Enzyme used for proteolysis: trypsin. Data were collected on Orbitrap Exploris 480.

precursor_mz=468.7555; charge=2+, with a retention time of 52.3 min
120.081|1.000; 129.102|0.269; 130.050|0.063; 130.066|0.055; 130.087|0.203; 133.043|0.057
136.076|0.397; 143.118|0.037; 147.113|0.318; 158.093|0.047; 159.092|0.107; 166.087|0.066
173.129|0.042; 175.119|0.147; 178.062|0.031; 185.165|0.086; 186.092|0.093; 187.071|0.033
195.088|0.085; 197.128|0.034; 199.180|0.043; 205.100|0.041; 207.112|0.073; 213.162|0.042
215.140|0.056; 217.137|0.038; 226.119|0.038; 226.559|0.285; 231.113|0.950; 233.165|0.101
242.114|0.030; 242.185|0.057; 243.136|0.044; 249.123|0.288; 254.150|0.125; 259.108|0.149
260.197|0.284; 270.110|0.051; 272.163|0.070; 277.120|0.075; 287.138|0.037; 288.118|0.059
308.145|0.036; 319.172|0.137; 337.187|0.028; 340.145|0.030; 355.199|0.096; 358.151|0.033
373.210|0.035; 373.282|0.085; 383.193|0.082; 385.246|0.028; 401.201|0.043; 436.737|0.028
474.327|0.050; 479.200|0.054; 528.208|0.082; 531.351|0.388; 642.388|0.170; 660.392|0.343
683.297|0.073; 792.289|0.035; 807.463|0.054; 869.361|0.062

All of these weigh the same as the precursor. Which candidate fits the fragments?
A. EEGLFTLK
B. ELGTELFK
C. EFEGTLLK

Choice C (EFEGTLLK).

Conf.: 0.99
Explained peaks: {"120.08": "Imm-F", "129.10": "y(1)-H2O", "130.09": "y(1)-NH3", "147.11": "y(1)", "187.07": "int EG", "197.13": "int TL-H2O", "215.14": "int TL", "242.19": "y(2)-H2O", "249.12": "a(2)", "254.15": "int GTL-H2O", "259.11": "b(2)-H2O", "260.20": "y(2)", "270.11": "int EGT-H2O", "272.16": "int GTL", "277.12": "b(2)", "288.12": "int EGT", "373.28": "y(3)", "385.25": "int GTLL", "401.20": "int EGTL", "474.33": "y(4)", "531.35": "y(5)", "642.39": "y(6)-H2O", "660.39": "y(6)", "807.46": "y(7)"}